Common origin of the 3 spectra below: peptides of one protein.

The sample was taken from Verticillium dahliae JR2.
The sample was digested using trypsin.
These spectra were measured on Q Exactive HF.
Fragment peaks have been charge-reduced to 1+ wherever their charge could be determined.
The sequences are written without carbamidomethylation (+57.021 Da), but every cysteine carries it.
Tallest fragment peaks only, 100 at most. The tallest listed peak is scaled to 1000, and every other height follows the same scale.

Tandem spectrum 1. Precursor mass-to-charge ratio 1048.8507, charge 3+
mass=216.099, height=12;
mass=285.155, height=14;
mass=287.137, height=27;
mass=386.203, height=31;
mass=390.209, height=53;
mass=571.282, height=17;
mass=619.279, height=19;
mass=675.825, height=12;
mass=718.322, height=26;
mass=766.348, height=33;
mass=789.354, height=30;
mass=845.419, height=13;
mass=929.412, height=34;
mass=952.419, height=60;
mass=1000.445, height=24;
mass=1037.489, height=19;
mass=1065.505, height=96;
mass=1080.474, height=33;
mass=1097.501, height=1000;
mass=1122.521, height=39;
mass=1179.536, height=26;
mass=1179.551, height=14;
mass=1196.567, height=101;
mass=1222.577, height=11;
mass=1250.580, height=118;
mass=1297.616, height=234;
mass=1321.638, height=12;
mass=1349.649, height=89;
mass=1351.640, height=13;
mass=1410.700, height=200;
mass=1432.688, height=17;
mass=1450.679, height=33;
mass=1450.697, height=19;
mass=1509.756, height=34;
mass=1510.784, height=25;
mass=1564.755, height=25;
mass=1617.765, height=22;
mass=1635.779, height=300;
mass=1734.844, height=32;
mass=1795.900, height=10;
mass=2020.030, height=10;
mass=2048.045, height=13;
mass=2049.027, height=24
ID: MRETAEAYLGGAVTNAVITVPAYFNDSQR, probability 0.99
Ion assignments: 390.21 is y3; 619.28 is y5; 766.35 is y6; 929.41 is y7; 1000.45 is y8; 1097.50 is y9; 1196.57 is y10; 1297.62 is y11; 1410.70 is y12; 1509.76 is y13; 1795.90 is y16; 718.32 is b6; 789.35 is b7; 952.42 is b8; 1065.51 is b9; 1122.52 is b10; 1179.55 is b11; 1250.58 is b12; 1349.65 is b13; 1450.70 is b14; 1635.78 is b16; 1734.84 is b17; 2048.05 is b20; 1080.47 is y9-NH3; 1179.54 is y10-NH3; 1432.69 is b14-H2O; 1617.77 is b16-H2O; 216.10 is int(TN); 285.16 is int(NAV); 287.14 is int(TNA); 386.20 is int(AVTN)

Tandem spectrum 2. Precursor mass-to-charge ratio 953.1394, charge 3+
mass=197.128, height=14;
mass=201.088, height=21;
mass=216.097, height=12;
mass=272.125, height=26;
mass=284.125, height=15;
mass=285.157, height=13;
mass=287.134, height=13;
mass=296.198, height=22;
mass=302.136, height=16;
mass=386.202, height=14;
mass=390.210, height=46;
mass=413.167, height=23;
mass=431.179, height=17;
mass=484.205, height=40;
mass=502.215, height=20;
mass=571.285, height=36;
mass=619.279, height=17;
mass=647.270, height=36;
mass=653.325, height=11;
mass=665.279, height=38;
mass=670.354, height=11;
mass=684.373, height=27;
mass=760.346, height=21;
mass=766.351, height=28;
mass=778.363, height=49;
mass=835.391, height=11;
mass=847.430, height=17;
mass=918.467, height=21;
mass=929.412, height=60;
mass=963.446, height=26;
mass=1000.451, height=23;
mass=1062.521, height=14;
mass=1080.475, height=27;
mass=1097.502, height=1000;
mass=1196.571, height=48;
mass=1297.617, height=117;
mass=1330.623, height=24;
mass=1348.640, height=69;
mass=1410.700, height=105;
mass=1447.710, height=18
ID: ETAEAYLGGAVTNAVITVPAYFNDSQR, probability 0.99
Ion assignments: 390.21 is y3; 619.28 is y5; 766.35 is y6; 929.41 is y7; 1000.45 is y8; 1097.50 is y9; 1196.57 is y10; 1297.62 is y11; 1410.70 is y12; 302.14 is b3; 431.18 is b4; 502.22 is b5; 665.28 is b6; 778.36 is b7; 835.39 is b8; 963.45 is b10; 1062.52 is b11; 1348.64 is b14; 1447.71 is b15; 1080.48 is y9-NH3; 284.13 is b3-H2O; 413.17 is b4-H2O; 484.21 is b5-H2O; 647.27 is b6-H2O; 760.35 is b7-H2O; 1330.62 is b14-H2O; 197.13 is int(VP); 201.09 is int(AE); 216.10 is int(TN); 272.13 is int(AEA); 285.16 is int(NAV); 287.13 is int(TNA); 386.20 is int(AVTN)

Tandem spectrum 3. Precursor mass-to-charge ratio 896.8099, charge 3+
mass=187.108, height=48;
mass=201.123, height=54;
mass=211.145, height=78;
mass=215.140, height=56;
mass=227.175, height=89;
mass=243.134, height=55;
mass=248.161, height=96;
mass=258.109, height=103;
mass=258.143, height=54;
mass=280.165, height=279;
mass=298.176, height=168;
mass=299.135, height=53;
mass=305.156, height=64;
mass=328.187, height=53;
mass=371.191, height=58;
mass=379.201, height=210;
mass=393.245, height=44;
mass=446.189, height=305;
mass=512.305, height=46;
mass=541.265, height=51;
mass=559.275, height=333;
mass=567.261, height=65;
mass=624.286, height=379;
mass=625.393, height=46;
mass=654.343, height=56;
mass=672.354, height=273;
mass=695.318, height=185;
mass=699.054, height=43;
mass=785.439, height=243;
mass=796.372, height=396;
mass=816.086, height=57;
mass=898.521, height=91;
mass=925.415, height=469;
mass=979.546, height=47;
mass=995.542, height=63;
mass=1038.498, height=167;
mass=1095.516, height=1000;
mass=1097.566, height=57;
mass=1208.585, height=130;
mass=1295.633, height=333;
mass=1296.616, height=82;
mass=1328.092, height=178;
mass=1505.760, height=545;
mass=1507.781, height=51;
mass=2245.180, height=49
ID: STQEILLLDVAPLSLGIETAGGMMTK, probability 0.99
Ion assignments: 248.16 is y2; 379.20 is y3; 567.26 is y5; 624.29 is y6; 695.32 is y7; 796.37 is y8; 925.42 is y9; 1038.50 is y10; 1095.52 is y11; 1208.59 is y12; 1295.63 is y13; 1505.76 is y15; 446.19 is b4; 559.28 is b5; 672.35 is b6; 785.44 is b7; 898.52 is b8; 299.14 is b3-H2O; 541.27 is b5-H2O; 654.34 is b6-H2O; 995.54 is b9-H2O; 201.12 is int(LS); 211.15 is int(PL); 215.14 is int(EI-CO); 227.18 is int(IL); 243.13 is int(EI); 258.11 is int(QE); 258.14 is int(SLG); 280.17 is int(PLS-H2O); 298.18 is int(PLS); 328.19 is int(LDV); 371.19 is int(QEI)

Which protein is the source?
Hsp70-like protein (BJF96_g302, A0A2J8E5I6).

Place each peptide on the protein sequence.
MRETAEAYLGGAVTNAVITVPAYFNDSQR (128-156), ETAEAYLGGAVTNAVITVPAYFNDSQR (130-156), STQEILLLDVAPLSLGIETAGGMMTK (389-414).

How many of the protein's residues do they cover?
The protein has 651 residues and they cover 55 of them (8%).